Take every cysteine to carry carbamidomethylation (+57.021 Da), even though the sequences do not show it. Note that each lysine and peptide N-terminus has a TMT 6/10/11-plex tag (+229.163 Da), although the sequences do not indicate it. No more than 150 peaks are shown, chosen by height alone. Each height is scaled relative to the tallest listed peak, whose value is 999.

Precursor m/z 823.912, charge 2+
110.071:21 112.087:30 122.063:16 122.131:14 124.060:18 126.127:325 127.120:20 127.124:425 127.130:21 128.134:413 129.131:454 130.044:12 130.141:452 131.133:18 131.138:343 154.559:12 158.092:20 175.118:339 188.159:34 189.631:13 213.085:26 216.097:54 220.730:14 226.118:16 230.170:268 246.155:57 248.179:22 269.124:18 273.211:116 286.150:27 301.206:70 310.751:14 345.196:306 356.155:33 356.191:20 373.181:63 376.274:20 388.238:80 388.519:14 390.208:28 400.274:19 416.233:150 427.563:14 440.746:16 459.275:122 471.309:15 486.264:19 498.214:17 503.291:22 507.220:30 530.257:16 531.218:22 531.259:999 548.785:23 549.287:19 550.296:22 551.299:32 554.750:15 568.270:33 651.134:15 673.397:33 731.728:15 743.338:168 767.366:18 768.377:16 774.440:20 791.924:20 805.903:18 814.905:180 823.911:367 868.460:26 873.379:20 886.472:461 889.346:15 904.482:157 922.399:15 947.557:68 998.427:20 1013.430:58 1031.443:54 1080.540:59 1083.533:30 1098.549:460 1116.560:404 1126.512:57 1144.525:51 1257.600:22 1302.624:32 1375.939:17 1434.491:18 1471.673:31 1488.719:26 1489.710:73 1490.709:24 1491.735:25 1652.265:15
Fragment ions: nothing assigned
Plausible peptides: unassigned
Observed mass: 1645.809 Da

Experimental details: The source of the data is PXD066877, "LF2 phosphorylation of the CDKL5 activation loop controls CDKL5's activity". The sample derives from Chlamydomonas reinhardtii. The sample: method: TMT 6-plex, Q Exactive Plus. The protease used was trypsin. Fragmentation = HCD.